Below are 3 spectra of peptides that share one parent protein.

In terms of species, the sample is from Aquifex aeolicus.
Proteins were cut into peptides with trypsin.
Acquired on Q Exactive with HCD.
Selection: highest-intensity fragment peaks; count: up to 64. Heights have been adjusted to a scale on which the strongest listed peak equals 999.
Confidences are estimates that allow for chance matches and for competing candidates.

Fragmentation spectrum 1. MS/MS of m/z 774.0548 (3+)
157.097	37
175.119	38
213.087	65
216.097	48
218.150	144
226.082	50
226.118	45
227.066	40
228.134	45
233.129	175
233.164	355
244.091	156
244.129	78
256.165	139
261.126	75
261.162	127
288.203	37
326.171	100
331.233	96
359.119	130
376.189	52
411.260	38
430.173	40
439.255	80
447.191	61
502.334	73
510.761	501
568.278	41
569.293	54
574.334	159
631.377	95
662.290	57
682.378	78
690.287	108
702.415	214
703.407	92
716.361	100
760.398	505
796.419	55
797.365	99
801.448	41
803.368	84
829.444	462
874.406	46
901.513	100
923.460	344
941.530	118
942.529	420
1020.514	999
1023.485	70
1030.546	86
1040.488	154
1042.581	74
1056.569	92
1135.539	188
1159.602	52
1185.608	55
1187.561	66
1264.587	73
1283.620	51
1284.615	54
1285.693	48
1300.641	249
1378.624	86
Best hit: LFDKPDLINEDPYGEGWIAK (confidence 99%)
What each peak is: {"int. PD": 213.087, "int. NE-CO": 216.097, "y2": 218.150, "int. NE-H2O": 226.082, "int. IN": 228.134, "a2": 233.164, "int. NE": 244.091, "b4-NH3++": 244.129, "b2": 261.162, "int. PDL": 326.171, "y3": 331.233, "int. NED": 359.119, "b3": 376.189, "int. GEGW": 430.173, "int. PDLI": 439.255, "y9++": 510.761, "y10++": 568.278, "y5": 574.334, "int. PYGEGW": 690.287, "b6": 716.361, "y7": 760.398, "a7": 801.448, "b7": 829.444, "y8": 923.460, "b8": 942.529, "y9": 1020.514, "b9": 1056.569, "y10": 1135.539, "b10": 1185.608, "y11": 1264.587, "b11-NH3": 1283.620, "b11-NH3 isotope": 1284.615, "b11": 1300.641, "y12": 1378.624}
Further peaks fit a co-eluting peptide: GVVIQGEVGGTYEEQAAETILR, charge 3, m/z 773.73; its peaks: b2 157.097, y1 175.119, b3 256.165, y2 288.203, y4 502.334, y5 631.377, y6 702.415, y8 901.513, y9 1030.546

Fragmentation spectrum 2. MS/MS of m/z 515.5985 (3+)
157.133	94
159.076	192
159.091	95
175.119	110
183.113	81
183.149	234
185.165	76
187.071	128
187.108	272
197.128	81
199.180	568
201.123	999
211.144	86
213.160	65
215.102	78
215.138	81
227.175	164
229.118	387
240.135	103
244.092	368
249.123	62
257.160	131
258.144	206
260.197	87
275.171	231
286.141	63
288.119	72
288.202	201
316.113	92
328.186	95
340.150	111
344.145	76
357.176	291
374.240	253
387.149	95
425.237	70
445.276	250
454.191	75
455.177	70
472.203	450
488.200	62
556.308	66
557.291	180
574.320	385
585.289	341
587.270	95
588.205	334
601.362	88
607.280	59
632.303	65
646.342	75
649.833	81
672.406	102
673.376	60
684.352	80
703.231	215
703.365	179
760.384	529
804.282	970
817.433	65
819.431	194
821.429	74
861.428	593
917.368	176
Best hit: DLQDLVTGEEAVQK (confidence 99%)
What each peak is: {"int. TG": 159.076, "int. LV-CO": 185.165, "int. GE": 187.071, "a2": 201.123, "int. LV": 213.160, "b2": 229.118, "int. QD": 244.092, "y2-H2O": 257.160, "y2-NH3": 258.144, "y2": 275.171, "int. TGE": 288.119, "int. GEE": 316.113, "int. DLV": 328.186, "b3-NH3": 340.150, "b3": 357.176, "y3": 374.240, "int. GEEA": 387.149, "y4": 445.276, "b4-H2O": 454.191, "b4-NH3": 455.177, "b4": 472.203, "y5-H2O": 556.308, "y5-NH3": 557.291, "y5": 574.320, "b5": 585.289, "y12-H2O++": 649.833, "b6": 684.352, "y6": 703.365, "y7": 760.384, "y8": 861.428}

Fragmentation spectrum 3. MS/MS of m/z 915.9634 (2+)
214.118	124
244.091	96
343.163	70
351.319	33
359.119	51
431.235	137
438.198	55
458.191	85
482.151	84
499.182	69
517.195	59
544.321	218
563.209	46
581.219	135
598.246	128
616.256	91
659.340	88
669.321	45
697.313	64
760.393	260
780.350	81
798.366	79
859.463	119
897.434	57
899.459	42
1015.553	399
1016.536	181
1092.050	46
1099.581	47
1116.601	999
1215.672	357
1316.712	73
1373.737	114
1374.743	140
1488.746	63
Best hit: VNEDGTVTVGVTDIGQAR (confidence 99%)
What each peak is: {"b2": 214.118, "int. NE": 244.091, "b3": 343.163, "int. NED": 359.119, "y4": 431.235, "b4": 458.191, "y5": 544.321, "b6-H2O": 598.246, "b6": 616.256, "y6": 659.340, "b7-H2O": 697.313, "y7": 760.393, "b8-H2O": 798.366, "y8": 859.463, "b9-H2O": 897.434, "y9-NH3": 899.459, "y10": 1015.553, "y11-NH3": 1099.581, "y11": 1116.601, "y12": 1215.672, "y13": 1316.712, "y14": 1373.737, "y14 isotope": 1374.743}

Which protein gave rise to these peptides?
Glycine cleavage system H protein 2 (gcvH2, O67573).

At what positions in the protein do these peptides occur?
VNEDGTVTVGVTDIGQAR (29-46), LFDKPDLINEDPYGEGWIAK (95-114), DLQDLVTGEEAVQK (123-136).

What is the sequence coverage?
In residues: 52 of 161, or 32%.